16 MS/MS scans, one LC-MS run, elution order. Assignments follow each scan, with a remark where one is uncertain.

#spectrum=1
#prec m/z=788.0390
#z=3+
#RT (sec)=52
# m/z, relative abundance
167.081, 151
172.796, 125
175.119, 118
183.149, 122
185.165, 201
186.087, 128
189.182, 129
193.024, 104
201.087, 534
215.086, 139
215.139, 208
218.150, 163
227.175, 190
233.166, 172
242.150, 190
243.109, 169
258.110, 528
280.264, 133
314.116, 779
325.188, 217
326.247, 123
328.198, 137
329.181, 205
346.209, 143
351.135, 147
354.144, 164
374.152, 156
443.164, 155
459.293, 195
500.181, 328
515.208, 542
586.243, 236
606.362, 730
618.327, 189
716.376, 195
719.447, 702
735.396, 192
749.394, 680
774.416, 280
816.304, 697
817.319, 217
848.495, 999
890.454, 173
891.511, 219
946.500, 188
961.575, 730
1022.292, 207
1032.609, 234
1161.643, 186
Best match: C[+39.9949]VAEGANMPSSNEAIELFLQAK (prob. 0.70)
Peaks accounted for:
mz,ion
186.09,int. AN
201.09,int. AE
215.09,a2
218.15,y2
242.15,int. LQ
243.11,int. GAN
258.11,int. AEG
314.12,b3
328.20,y3-18
329.18,y3-17
346.21,y3
374.15,int. GANM
443.16,b4
459.29,y4
500.18,b5
515.21,int. PSSNE
586.24,int. PSSNEA
606.36,y5
716.38,y13-18^2
719.45,y6
816.30,b8
848.50,y7
961.58,y8
1032.61,y9
1161.64,y10

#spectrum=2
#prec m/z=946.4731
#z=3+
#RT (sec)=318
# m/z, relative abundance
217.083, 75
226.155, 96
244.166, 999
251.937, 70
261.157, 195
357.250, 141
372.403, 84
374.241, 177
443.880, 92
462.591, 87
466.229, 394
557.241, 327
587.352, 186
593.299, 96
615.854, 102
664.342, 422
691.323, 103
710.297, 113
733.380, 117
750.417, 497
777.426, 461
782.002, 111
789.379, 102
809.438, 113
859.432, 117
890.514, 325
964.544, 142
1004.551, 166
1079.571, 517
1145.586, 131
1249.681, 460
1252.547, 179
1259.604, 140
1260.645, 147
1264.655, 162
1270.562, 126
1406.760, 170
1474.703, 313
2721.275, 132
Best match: GGHIDLAILGGMEVSQNGDLAN[+0.9840]WMIPK (prob. 0.60) / GGHIDLAILGGMEVSQN[+0.9840]GDLANWMIPK (prob. 0.20)
Peaks accounted for for the leading candidate:
mz,ion
226.16,y2-18
244.17,y2
357.25,y3
593.30,b6
664.34,b7
777.43,b8
890.51,b9
1004.55,b11
1259.60,y11
1264.66,b13
1474.70,y13

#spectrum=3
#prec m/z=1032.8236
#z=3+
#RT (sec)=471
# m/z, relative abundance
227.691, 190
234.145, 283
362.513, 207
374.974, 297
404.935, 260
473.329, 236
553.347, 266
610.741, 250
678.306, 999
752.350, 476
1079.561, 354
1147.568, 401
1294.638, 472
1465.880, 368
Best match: WDVHDVHQILEEYHFIGLADWEESK with an M+1 precursor (prob. 0.60)
Peaks accounted for:
mz,ion
234.15,y2
678.31,y5
1147.57,y10
1294.64,y11

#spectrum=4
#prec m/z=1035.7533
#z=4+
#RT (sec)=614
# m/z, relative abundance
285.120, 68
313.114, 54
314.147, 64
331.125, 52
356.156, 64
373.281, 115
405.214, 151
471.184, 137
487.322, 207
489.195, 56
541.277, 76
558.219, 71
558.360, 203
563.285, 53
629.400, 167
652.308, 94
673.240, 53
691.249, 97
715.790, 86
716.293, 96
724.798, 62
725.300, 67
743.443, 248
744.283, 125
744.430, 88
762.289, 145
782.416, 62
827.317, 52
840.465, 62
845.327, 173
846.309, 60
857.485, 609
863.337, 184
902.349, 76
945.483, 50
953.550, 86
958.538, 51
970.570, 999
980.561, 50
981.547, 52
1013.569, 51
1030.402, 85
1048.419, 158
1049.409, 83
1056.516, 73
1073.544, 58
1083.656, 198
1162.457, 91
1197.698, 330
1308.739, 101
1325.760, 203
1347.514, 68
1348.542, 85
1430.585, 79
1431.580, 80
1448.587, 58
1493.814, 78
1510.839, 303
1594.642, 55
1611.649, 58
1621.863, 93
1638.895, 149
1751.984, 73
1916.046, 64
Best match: N[+0.9840]GASGTSDATGQNGQTYSQSAIQYLQGQQNILNNAANLLK (prob. 0.95)
Peaks accounted for:
mz,ion
313.11,b4-18
314.15,int. QGQ
331.13,b4
373.28,y3
405.21,int. IQY
471.18,b6-18
487.32,y4
489.20,b6
558.22,b7-18
558.36,y5
629.40,y6
673.24,b8-18
691.25,b8
743.44,y7
744.28,b9-18
762.29,b9
840.47,y8-17
845.33,b10-18
846.31,b10-17
857.49,y8
863.34,b10
902.35,b11-18
953.55,y9-17
970.57,y9
1030.40,b12-18
1048.42,b12
1083.66,y10
1162.46,b13
1197.70,y11
1308.74,y12-17
1325.76,y12
1430.59,b16-18
1431.58,b16-17
1448.59,b16
1493.81,y14-17
1510.84,y14
1594.64,b17-17
1611.65,b17
1621.86,y15-17
1638.90,y15
1751.98,y16

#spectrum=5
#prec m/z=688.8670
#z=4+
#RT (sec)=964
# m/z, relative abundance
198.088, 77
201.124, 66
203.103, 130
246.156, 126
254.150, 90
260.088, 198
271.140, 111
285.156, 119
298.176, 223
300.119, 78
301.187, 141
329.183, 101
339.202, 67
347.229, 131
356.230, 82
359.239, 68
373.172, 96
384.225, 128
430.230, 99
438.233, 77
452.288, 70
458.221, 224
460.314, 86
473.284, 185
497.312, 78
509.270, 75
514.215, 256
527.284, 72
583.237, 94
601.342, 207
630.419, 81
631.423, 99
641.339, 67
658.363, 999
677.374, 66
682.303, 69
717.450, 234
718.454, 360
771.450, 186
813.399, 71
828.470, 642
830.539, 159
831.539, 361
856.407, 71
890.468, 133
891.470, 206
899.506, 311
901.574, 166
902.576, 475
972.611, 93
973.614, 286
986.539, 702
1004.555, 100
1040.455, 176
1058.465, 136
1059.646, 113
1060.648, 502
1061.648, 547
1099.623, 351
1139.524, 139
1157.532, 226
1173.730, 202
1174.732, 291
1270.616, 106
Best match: ASGLEPSDVDSVILGNVLSAGLGQNIAR (prob. 0.99)
Peaks accounted for:
mz,ion
198.09,b3-18
201.12,int. LS
246.16,y2
271.14,int. GNV
285.16,int. LGN
300.12,int. PSD
301.19,a4
329.18,b4
359.24,y3
384.23,int. LGNV
430.23,a5
458.22,b5
473.28,y4
514.22,int. PSDVD
601.34,y5
641.34,y6-17
658.36,y6
771.45,y7
828.47,y8
856.41,b9
899.51,y9
986.54,y10
1040.46,b11-18
1058.47,b11
1099.62,y11
1139.52,b12-18
1157.53,b12
1270.62,b13

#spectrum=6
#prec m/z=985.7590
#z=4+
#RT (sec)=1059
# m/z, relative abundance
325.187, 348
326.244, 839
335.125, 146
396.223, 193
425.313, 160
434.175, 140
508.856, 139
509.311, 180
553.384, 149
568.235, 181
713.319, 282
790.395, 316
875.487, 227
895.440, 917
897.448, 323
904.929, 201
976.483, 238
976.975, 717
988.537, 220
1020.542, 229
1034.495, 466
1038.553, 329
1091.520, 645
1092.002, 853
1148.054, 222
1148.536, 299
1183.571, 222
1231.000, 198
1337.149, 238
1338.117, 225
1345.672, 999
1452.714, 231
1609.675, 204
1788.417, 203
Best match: LVIVSFTDYVLPNLALNDGSLDAN[+0.9840]YFQHRPYLDR (prob. 0.30) / LVIVSFTDYVLPNLALN[+0.9840]DGSLDANYFQHRPYLDR (prob. 0.15) / LVIVSFTDYVLPNLALNDGSLDANYFQ[+0.9840]HRPYLDR (prob. 0.10)
Peaks accounted for for the leading candidate:
mz,ion
326.24,b3
425.31,b4
509.31,int. PNLAL
875.49,b8
897.45,y23^3
904.93,y14^2
976.98,y16^2
1020.54,b9-18
1034.50,y17^2
1038.55,b9
1091.52,y18^2
1148.05,y19^2
1183.57,y20^2
1337.15,y23-17^2
1345.67,y23^2

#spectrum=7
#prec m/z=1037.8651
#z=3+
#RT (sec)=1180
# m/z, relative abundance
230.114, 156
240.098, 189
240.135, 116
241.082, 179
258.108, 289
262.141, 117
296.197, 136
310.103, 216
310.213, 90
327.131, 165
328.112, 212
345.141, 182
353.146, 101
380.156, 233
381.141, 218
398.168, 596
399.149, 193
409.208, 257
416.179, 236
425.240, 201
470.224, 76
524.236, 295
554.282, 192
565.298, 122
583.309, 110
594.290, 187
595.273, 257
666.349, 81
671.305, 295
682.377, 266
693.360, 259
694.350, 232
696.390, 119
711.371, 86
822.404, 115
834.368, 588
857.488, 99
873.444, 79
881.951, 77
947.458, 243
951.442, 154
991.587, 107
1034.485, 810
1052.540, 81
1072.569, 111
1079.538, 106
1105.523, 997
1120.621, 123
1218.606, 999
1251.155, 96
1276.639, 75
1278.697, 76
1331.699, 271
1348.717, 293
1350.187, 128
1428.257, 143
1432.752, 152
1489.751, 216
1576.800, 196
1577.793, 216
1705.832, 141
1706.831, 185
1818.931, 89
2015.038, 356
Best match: unknown

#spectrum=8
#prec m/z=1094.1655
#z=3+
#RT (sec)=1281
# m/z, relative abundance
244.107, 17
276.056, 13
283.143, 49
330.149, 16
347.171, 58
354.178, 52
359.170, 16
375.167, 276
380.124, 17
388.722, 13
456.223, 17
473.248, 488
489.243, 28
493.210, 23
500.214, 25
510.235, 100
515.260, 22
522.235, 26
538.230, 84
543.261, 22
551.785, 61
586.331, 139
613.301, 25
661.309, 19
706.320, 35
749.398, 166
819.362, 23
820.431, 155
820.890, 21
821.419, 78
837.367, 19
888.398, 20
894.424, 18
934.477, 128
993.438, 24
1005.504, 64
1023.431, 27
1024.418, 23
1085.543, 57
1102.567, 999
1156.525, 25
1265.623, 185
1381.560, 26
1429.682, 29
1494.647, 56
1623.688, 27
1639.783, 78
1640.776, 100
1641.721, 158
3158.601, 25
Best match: GLGWEYMGEWN[+0.9840]GLFPNYYPANAYLPGGSR (prob. 0.45) / GIGWEYMGEWN[+0.9840]GLFPNYYPANAYLPGGSR (prob. 0.45)
Peaks accounted for for the leading candidate:
mz,ion
244.11,int. GW
283.14,int. PAN
354.18,int. PANA
359.17,y4-17
375.17,int. PNY
456.22,y5-17
473.25,y5
515.26,a5
522.24,int. FPNY
538.23,int. PNYY
543.26,b5
551.79,y11^2
586.33,y6
706.32,b6
749.40,y7
819.36,b7-18
820.43,y8
837.37,b7
934.48,y9
1005.50,y10
1023.43,b9
1085.54,y11-17
1102.57,y11
1265.62,y12
1381.56,b12
1494.65,b13
1623.69,b14-18
1639.78,y15
1640.78,y15+i
1641.72,b14

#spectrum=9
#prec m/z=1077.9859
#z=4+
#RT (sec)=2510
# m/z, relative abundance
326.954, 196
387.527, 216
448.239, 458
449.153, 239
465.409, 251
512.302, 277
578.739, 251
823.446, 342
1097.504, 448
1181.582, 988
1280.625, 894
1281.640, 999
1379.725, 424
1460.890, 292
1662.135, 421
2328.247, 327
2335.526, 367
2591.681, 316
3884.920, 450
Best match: VVFTYDC[+57.0215]LDSFHDNEPHM[+15.9949]GGYSNNIVVDENYVISVDK with an M+1 precursor (prob. 0.45)
Peaks accounted for:
mz,ion
448.24,y4
823.45,y7
1181.58,y10
1280.63,y11
1379.73,y12

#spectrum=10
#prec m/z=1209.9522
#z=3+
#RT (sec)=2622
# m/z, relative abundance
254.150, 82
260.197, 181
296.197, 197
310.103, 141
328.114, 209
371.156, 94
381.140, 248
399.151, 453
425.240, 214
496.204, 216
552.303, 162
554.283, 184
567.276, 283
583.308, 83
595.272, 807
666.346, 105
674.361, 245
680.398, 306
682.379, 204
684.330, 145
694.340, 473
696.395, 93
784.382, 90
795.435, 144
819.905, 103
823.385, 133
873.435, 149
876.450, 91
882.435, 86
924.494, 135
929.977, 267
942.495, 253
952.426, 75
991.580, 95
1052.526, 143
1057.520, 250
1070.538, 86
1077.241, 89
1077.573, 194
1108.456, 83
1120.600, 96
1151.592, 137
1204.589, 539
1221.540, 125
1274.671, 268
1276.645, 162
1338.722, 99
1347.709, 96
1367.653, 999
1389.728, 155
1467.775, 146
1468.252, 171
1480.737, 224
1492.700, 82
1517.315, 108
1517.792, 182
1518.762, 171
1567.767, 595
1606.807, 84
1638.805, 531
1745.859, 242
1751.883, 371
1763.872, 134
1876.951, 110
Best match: Q[+0.9840]EPAPVVEEKPAIESGTIIASIYFDFDKYEIK (prob. 0.95)
Peaks accounted for:
mz,ion
260.20,y2
296.20,int. PVV
425.24,int. PVVE
552.30,y4
554.28,int. PVVEE
680.40,y5
682.38,int. PVVEEK
684.33,y10^2
784.38,y12^2
819.91,y13^2
873.44,b17-18^2
876.45,y14^2
882.44,b17^2
929.98,b18-18^2
942.50,y7
1057.52,y8
1204.59,y9
1276.65,b12
1367.65,y10
1389.73,b13
1480.74,y11
1518.76,b14
1567.77,y12
1638.81,y13
1745.86,b17-18
1751.88,y14
1763.87,b17
1876.95,b18

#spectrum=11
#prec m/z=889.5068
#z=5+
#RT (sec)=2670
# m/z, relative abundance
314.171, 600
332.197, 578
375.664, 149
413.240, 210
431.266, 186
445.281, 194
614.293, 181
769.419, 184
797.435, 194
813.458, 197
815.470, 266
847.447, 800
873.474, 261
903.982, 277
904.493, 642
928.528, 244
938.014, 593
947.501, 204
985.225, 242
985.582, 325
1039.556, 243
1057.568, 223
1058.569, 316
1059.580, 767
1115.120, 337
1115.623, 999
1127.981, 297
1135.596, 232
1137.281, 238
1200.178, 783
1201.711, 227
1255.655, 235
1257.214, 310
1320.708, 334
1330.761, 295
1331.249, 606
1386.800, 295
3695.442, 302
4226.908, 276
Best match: IYYNISITALSVFIALFIGLIELFQVVSEKLHLKFENR with an M+2 precursor (prob. 0.40) / IYYNISITALSVFIALFIGLIELFQVVSEKLHLKFEN[+0.9840]R with an M+1 precursor (prob. 0.20)
Peaks accounted for for the leading candidate:
mz,ion
332.20,int. FIA
413.24,int. GLIE
431.27,int. VFIA
445.28,int. FIAL
928.53,y15-18^2
1039.56,b9
1058.57,y17^2
1115.12,y18^2
1115.62,y18^2+i
1135.60,b10-17
1200.18,y20^2
1320.71,b12-18
1386.80,y23^2

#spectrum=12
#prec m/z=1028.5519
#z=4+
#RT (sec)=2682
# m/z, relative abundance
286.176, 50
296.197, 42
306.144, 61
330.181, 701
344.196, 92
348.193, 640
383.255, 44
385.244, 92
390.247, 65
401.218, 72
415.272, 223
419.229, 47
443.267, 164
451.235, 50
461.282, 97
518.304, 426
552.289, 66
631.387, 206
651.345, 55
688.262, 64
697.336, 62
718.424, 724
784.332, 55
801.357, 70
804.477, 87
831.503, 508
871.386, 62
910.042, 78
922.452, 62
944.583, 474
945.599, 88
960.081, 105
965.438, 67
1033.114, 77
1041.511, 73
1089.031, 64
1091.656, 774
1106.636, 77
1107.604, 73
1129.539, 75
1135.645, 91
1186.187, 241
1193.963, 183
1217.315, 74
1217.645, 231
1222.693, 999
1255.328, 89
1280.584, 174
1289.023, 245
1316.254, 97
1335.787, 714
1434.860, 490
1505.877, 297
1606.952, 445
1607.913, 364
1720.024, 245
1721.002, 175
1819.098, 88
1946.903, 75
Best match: VFTIANFFSSNHDFITGFFVVLTAVLMFLISLGASRK with an M+1 precursor (prob. 0.15) / VFTIAN[+0.9840]FFSSNHDFITGFFVVLTAVLMFLISLGASRK (prob. 0.15) / VFTIANFFSSN[+0.9840]HDFITGFFVVLTAVLMFLISLGASRK (prob. 0.15)
Peaks accounted for for the leading candidate:
mz,ion
286.18,int. TIA
306.14,int. TGF
330.18,b3-18
348.19,b3
385.24,int. VLTA
390.25,y3
419.23,int. FITG
443.27,b4-18
451.24,int. GFFV
461.28,b4
518.30,y5
631.39,y6
718.42,y7
831.50,y8
910.04,y17^2
944.58,y9
1033.11,y19^2
1091.66,y10
1106.64,y20^2
1217.32,y33^3
1217.65,y33^3+i
1222.69,y11
1335.79,y12
1434.86,y13
1505.88,y14
1606.95,y15
1720.02,y16
1819.10,y17

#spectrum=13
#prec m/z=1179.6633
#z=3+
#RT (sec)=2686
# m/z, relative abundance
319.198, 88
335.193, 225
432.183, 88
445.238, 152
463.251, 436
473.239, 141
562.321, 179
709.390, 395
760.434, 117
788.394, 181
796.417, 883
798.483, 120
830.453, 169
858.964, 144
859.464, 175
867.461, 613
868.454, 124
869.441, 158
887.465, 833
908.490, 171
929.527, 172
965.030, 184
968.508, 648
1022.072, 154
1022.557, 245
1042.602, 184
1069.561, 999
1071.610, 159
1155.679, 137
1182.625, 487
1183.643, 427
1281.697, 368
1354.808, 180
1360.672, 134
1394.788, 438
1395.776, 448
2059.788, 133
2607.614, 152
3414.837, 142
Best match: KVESMNVVPFIDIMLVLLVIVLTTASFVQTSK with an M+2 precursor (prob. 0.90)
Peaks accounted for:
mz,ion
335.19,y3
445.24,y4-18
463.25,y4
473.24,int. PFID
562.32,y5
709.39,y6
788.39,b7
796.42,y7
858.96,b15^2
859.46,a8
867.46,y8
869.44,b8-18
887.47,b8
908.49,b16^2
965.03,b17^2
968.51,y9
1069.56,y10
1182.63,y11
1281.70,y12
1394.79,y13

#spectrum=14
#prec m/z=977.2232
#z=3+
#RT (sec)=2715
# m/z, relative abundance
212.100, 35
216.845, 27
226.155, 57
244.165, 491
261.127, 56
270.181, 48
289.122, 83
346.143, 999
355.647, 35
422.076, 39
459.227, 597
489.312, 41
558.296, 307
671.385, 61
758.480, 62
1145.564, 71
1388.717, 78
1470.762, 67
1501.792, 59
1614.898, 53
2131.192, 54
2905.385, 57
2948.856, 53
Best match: [+27.9949]-M[+15.9949]LGLVLLYVGIVLISNGIC[+57.0215]GLTKVDPK (prob. 0.40)
Peaks accounted for:
mz,ion
226.16,y2-18
244.17,y2
261.13,a2
270.18,int. GLV
289.12,b2
346.14,b3
459.23,b4
558.30,b5
671.39,b6
1388.72,y13
1501.79,y14
1614.90,y15

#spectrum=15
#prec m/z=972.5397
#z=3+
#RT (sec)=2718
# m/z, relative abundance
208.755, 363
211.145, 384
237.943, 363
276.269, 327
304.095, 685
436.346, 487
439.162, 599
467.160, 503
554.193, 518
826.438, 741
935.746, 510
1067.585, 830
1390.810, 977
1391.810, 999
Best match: [+27.9949]-M[+15.9949]QYSSLLSVVLFLPLIGAIYAGLFGAK (prob. 0.20) / [+27.9949]-M[+15.9949]QYSSLLSVVLFLPLIGALYAGLFGAK (prob. 0.20)
Peaks accounted for for the leading candidate:
mz,ion
211.15,int. LP
304.10,b2
439.16,a3
467.16,b3
554.19,b4
826.44,y8
1067.59,y11
1390.81,y14
1391.81,y14+i

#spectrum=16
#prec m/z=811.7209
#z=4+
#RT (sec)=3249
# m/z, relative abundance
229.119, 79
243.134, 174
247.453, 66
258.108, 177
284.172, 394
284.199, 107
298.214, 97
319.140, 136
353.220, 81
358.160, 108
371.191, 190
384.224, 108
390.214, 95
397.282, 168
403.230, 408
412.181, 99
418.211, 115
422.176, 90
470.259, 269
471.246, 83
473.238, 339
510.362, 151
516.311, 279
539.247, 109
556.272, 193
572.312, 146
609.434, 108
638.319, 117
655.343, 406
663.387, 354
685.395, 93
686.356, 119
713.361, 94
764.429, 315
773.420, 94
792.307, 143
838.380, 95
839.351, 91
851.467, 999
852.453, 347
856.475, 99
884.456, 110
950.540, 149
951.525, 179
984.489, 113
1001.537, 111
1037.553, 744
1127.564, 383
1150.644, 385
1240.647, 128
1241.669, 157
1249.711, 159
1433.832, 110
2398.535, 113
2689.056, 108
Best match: GDGLNVVPFIDIMLVLLAIVLSVSTFIAQGK with an M+1 precursor (prob. 0.90)
Peaks accounted for:
mz,ion
229.12,int. ID
284.20,int. AIV
298.21,int. LLA
384.22,int. GLNV
397.28,int. VLLA
403.23,y4
473.24,int. PFID
516.31,y5
539.25,b6-17
556.27,b6
638.32,b7-17
655.34,b7
663.39,y6
764.43,y7
851.47,y8
950.54,y9
1037.55,y10
1127.56,b11
1150.64,y11
1240.65,b12
1249.71,y12
1433.83,y14

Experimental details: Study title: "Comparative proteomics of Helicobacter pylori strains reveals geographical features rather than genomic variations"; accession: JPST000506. Conditions of this sample: organism: Helicobacter pylori. Protease for the digest: trypsin.